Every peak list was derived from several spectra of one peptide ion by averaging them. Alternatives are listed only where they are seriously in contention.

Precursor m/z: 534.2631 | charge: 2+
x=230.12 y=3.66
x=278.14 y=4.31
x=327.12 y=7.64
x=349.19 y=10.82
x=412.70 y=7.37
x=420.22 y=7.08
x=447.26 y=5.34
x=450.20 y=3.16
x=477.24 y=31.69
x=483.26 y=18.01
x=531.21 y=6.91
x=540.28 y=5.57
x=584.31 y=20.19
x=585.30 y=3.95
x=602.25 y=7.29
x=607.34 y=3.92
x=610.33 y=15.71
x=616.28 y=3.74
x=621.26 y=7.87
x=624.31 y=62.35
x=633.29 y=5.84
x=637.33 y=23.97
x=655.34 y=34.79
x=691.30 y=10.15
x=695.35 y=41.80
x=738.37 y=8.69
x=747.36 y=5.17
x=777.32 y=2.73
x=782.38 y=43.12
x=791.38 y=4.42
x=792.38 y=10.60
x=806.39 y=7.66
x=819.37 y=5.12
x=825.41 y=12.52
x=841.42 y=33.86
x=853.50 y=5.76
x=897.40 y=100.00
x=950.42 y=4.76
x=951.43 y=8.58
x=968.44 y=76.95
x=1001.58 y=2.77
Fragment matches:
- 349.19: y3
- 420.22: y4
- 477.24: y5
- 624.31: y6
- 695.35: y7
- 782.38: y8
- 897.40: y9
- 968.44: y10
- 950.42: y10-H2O
Match: VADSAFGAAMK - very strong
Chemical formula: C46H74N12O15S | Monoisotopic mass: 1066.5117 Da | Backbone bonds with an ion: 8 of 10

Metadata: Species: Zea mays. The spectra were recorded with CID fragmentation.